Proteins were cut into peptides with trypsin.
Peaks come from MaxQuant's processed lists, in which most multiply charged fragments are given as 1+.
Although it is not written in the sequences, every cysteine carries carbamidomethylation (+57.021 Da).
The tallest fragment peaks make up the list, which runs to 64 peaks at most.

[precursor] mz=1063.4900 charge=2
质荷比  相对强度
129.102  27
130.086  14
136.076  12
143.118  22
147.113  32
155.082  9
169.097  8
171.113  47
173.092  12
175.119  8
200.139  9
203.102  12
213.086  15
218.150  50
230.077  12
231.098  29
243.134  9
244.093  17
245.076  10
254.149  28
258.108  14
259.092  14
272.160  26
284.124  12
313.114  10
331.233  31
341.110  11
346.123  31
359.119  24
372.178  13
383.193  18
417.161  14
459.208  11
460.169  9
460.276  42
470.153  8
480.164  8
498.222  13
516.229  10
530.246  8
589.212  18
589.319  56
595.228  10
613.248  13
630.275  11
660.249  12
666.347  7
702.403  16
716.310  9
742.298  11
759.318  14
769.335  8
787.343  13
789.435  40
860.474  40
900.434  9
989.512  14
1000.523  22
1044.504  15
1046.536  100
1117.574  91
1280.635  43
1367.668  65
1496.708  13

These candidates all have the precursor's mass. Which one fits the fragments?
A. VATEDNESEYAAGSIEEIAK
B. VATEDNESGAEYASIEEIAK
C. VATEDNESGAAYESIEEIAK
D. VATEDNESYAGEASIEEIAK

D, VATEDNESYAGEASIEEIAK.

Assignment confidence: secure
Peaks accounted for: 147.113 y1, 218.150 y2, 331.233 y3, 460.276 y4, 589.319 y5, 702.403 y6, 789.435 y7, 860.474 y8, 989.512 y9, 1046.536 y10, 1117.574 y11, 1280.635 y12, 1367.668 y13, 1496.708 y14, 171.113 b2, 272.160 b3, 516.229 b5, 630.275 b6, 759.318 b7, 129.102 y1-H2O, 130.086 y1-NH3, 200.139 y2-H2O, 254.149 b3-H2O, 383.193 b4-H2O, 498.222 b5-H2O, 613.248 b6-NH3, 143.118 a2, 155.082 int(AT-H2O), 173.092 int(AT), 203.102 int(TE-CO), 213.086 int(TE-H2O), 230.077 int(DN), 231.098 int(TE), 243.134 int(IE), 244.093 int(NE), 245.076 int(ED), 258.108 int(AGE), 259.092 int(EE), 341.110 int(EDN-H2O), 346.123 int(TED), 359.119 int(EDN), 372.178 int(IEE), 417.161 int(ATED), 459.208 int(SIEE), 460.169 int(TEDN), 136.076 imm. Y